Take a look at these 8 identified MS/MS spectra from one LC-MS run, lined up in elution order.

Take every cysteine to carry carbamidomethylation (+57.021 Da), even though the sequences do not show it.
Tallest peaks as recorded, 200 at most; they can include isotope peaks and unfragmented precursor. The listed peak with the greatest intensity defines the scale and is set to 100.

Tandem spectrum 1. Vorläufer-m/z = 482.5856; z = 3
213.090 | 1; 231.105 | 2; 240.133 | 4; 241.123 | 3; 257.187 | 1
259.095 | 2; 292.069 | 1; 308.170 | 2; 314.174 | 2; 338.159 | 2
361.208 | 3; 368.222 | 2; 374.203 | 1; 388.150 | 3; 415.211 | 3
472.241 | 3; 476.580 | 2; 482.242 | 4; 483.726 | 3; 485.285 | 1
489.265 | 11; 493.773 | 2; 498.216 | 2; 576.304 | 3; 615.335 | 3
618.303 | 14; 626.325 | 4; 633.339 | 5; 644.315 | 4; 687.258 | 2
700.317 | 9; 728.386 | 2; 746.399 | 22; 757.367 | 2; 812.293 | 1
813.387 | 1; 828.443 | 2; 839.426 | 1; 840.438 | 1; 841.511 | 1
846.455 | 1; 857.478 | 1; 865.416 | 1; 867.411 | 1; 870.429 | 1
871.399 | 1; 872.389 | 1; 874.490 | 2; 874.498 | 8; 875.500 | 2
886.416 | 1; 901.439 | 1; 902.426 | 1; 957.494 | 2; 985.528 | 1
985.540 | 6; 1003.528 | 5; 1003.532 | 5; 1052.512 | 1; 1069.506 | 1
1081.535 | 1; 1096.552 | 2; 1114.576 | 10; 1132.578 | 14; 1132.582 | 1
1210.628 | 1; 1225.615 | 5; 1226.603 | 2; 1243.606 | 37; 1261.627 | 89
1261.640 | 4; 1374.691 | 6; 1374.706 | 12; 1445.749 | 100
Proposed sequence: AIEEEKKEQWR, 99%
Matched intensity: 73%
Neutral mass: 1444.735 Da
Peak annotations:
m/z 259.095: EE internal
m/z 314.174: b3
m/z 472.241: y3-NH3
m/z 476.580: precursor-H2O^3
m/z 489.265: y3
m/z 618.303: y4
m/z 728.386: y5-H2O
m/z 746.399: y5
m/z 828.443: b7
m/z 857.478: y6-NH3
m/z 874.490: y6
m/z 957.494: b8
m/z 985.540: y7-H2O
m/z 1003.532: y7
m/z 1114.576: y8-H2O
m/z 1132.578: y8
m/z 1243.606: y9-H2O
m/z 1261.627: y9
m/z 1374.706: y10
m/z 1445.749: precursor

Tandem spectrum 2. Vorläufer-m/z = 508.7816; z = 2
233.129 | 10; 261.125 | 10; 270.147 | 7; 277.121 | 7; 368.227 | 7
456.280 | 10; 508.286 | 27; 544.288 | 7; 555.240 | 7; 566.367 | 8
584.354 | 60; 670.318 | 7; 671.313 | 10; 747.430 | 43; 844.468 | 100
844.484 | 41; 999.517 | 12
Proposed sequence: ATPYQAPLR, 90%
Matched intensity: 52%
Neutral mass: 1015.549 Da
Peak annotations:
m/z 233.129: PY-CO internal
m/z 261.125: PY internal
m/z 270.147: b3
m/z 368.227: y3-NH3
m/z 584.354: y5
m/z 844.468: y7

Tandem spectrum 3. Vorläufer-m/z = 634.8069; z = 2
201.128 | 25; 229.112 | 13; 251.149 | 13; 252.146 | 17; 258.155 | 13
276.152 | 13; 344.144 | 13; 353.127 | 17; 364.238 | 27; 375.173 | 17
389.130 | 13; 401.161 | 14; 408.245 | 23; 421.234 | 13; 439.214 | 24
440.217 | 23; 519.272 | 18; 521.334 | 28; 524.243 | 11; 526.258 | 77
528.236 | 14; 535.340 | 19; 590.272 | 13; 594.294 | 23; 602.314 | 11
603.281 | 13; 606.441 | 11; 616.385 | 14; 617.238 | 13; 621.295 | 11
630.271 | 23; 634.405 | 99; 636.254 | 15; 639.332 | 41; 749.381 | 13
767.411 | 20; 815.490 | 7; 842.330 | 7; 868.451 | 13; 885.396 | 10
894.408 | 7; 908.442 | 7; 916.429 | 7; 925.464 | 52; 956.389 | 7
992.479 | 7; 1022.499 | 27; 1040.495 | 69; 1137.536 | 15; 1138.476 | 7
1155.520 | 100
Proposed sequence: LDDGTQISYEK, 99%
Matched intensity: 46%
Neutral mass: 1267.599 Da
Peak annotations:
m/z 276.152: y2
m/z 344.144: b3
m/z 389.130: DDGT internal
m/z 401.161: b4
m/z 439.214: y3
m/z 526.258: y4
m/z 630.271: b6
m/z 639.332: y5
m/z 749.381: y6-H2O
m/z 868.451: y7
m/z 908.442: y8-NH3
m/z 925.464: y8
m/z 1022.499: y9-H2O
m/z 1040.495: y9
m/z 1138.476: y10-NH3
m/z 1155.520: y10

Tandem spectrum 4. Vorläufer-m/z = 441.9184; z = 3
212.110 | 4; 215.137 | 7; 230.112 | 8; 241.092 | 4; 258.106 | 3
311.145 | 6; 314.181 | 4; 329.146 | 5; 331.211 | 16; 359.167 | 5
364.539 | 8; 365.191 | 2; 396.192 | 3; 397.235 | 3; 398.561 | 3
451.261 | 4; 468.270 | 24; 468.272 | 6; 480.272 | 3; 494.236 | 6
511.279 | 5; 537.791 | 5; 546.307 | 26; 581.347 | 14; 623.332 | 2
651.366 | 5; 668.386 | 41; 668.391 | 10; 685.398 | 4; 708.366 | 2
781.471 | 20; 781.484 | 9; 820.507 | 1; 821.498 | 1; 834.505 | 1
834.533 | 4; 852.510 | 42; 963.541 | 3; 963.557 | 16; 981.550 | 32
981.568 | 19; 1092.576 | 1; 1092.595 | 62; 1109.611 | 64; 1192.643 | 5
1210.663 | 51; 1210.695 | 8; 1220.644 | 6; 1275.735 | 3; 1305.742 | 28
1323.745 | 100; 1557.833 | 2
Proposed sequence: LTQEALSLHGVR, 99%
Matched intensity: 64%
Neutral mass: 1322.733 Da
Peak annotations:
m/z 215.137: b2
m/z 314.181: y3-NH3
m/z 329.146: QEA internal
m/z 331.211: y3
m/z 468.270: y4
m/z 546.307: y10-H2O^2
m/z 581.347: y5
m/z 651.366: y6-NH3
m/z 668.386: y6
m/z 781.471: y7
m/z 834.505: y8-H2O
m/z 852.510: y8
m/z 963.541: y9-H2O
m/z 981.550: y9
m/z 1092.576: y10-NH3
m/z 1109.611: y10
m/z 1192.643: y11-H2O
m/z 1210.663: y11
m/z 1323.745: precursor

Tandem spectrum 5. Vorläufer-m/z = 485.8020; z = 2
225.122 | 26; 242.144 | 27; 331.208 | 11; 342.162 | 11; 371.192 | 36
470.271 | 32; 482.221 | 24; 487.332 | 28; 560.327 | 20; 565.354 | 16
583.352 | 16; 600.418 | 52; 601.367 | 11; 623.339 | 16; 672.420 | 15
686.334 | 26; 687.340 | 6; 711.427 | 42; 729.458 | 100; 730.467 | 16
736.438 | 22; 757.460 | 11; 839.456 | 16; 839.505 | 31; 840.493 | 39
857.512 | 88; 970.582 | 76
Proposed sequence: IQEIQVLK, 90%
Matched intensity: 53%
Neutral mass: 969.589 Da
Peak annotations:
m/z 225.122: b2-NH3
m/z 371.192: b3
m/z 600.418: y5
m/z 711.427: y6-H2O
m/z 729.458: y6
m/z 730.467: y6 M+1
m/z 839.505: y7-H2O
m/z 840.493: y7-NH3
m/z 857.512: y7

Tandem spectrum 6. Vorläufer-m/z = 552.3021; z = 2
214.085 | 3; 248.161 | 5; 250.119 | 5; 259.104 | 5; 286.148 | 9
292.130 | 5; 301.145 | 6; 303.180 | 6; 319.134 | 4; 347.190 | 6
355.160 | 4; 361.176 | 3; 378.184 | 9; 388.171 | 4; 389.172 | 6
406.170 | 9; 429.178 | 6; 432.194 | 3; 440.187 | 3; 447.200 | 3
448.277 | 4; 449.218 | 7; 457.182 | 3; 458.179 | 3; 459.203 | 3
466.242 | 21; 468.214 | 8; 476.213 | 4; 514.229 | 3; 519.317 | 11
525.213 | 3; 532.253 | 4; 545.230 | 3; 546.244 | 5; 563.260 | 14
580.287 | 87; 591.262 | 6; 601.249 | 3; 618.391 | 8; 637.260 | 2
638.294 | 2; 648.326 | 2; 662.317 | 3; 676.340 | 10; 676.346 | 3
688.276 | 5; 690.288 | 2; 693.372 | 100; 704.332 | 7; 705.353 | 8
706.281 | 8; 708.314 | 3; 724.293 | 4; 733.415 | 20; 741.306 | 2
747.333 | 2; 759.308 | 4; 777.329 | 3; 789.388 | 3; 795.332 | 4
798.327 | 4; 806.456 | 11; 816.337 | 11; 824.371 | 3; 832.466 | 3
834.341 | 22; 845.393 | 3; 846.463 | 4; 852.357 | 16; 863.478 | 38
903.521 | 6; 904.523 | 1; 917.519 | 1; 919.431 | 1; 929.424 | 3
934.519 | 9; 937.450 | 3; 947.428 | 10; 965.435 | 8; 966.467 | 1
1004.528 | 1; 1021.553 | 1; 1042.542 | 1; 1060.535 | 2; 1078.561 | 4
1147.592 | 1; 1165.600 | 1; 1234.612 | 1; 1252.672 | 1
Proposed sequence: EAGLDVASITK, 90%
Matched intensity: 9%
Neutral mass: 1102.590 Da
Peak annotations:
m/z 248.161: y2
m/z 448.277: y4
m/z 468.214: b5-H2O
m/z 519.317: y5
m/z 618.391: y6
m/z 733.415: y7
m/z 903.521: y9
m/z 904.523: y9 M+1

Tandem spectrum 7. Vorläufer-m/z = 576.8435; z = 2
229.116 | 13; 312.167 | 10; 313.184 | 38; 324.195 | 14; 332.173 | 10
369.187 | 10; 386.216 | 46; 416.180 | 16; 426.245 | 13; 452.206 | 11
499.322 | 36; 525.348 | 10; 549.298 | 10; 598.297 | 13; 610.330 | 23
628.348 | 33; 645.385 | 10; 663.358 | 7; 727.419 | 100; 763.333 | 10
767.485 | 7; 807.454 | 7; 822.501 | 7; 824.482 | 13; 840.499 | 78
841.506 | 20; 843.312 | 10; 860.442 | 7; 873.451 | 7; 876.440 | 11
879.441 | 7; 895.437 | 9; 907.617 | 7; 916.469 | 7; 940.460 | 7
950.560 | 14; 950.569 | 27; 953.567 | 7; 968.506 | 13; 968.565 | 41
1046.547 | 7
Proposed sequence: AIQLVELGPGR, 99%
Matched intensity: 62%
Neutral mass: 1151.672 Da
Peak annotations:
m/z 312.167: y3-NH3
m/z 313.184: b3
m/z 369.187: y4-NH3
m/z 386.216: y4
m/z 525.348: b5
m/z 610.330: y6-H2O
m/z 628.348: y6
m/z 727.419: y7
m/z 767.485: b7
m/z 807.454: b8-NH3
m/z 822.501: y8-H2O
m/z 824.482: b8
m/z 840.499: y8
m/z 841.506: y8 M+1
m/z 950.560: y9-H2O
m/z 968.565: y9

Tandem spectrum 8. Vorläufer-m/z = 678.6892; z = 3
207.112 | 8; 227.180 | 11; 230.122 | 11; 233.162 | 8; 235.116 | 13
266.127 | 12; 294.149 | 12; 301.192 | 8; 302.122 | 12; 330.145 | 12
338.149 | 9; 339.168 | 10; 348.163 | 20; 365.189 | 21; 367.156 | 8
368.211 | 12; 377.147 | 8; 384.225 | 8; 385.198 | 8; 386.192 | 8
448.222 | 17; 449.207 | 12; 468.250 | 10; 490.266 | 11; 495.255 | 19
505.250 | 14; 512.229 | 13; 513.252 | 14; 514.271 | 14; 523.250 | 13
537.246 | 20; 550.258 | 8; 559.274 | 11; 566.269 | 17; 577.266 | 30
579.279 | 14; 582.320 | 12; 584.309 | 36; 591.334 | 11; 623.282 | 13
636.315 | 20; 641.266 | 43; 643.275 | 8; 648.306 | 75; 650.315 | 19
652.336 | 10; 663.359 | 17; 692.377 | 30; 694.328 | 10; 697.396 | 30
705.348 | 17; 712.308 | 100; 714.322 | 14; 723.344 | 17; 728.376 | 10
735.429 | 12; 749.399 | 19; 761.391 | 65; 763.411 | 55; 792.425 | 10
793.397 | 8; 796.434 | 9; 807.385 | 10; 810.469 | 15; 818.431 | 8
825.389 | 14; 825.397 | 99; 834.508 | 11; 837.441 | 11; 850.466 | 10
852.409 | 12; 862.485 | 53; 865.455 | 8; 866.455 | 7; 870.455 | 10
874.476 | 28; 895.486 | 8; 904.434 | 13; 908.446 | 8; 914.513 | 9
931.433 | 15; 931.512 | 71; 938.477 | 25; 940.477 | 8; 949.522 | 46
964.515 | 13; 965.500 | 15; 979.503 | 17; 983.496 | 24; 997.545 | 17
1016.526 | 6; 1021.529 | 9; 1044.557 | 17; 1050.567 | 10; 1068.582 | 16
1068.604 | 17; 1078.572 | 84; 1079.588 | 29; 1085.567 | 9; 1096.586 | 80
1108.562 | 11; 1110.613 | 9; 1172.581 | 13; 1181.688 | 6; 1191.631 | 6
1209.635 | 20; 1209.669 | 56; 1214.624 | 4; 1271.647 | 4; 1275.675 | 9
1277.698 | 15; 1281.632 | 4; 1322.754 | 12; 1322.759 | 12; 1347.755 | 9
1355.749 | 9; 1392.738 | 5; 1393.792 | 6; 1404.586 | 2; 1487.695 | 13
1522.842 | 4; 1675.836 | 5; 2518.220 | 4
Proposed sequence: LIAEHQAVSFLLAEM(ox)AM(ox)K, 99%
Matched intensity: 49%
Neutral mass: 2033.046 Da
Peak annotations:
m/z 227.180: b2
m/z 266.127: HQ internal
m/z 294.149: y2
m/z 338.149: AEH internal
m/z 348.163: y3-NH3
m/z 365.189: y3
m/z 448.222: y4-CH4SO
m/z 512.229: y4
m/z 577.266: y5-CH4SO
m/z 636.315: y11^2
m/z 641.266: y5
m/z 648.306: y6-CH4SO
m/z 692.377: b6
m/z 697.396: b13^2
m/z 712.308: y6
m/z 761.391: y7-CH4SO
m/z 763.411: b7
m/z 807.385: y7-H2O
m/z 825.389: y7
m/z 862.485: b8
m/z 874.476: y8-CH4SO
m/z 904.434: y16^2
m/z 931.512: b9-H2O
m/z 938.477: y8
m/z 949.522: b9
m/z 1078.572: b10-H2O
m/z 1096.586: b10
m/z 1172.581: y10
m/z 1209.669: b11
m/z 1271.647: y11
m/z 1322.754: b12
m/z 1393.792: b13
m/z 1522.842: b14

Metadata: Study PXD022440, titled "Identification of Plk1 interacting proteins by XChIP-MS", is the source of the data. The sample under study is from Xenopus laevis. Formaldehyde cross-linked nuclei, sonication, immunoprecipitation with anti-Plk1 or pre-immune serum on protein A Sepharose, short SDS-PAGE, in-gel trypsin digestion; nanoRSLC C18 75 cm, 180 min gradient, TripleTOF 4600, DDA top 20 CID. The sample: material: chromatin immunoprecipitate from sperm nuclei replicated in egg extract; extract: formaldehyde cross-linked chromatin immunoprecipitation, in-gel tryptic digest. Digested with trypsin. The instrument used was TripleTOF 4600.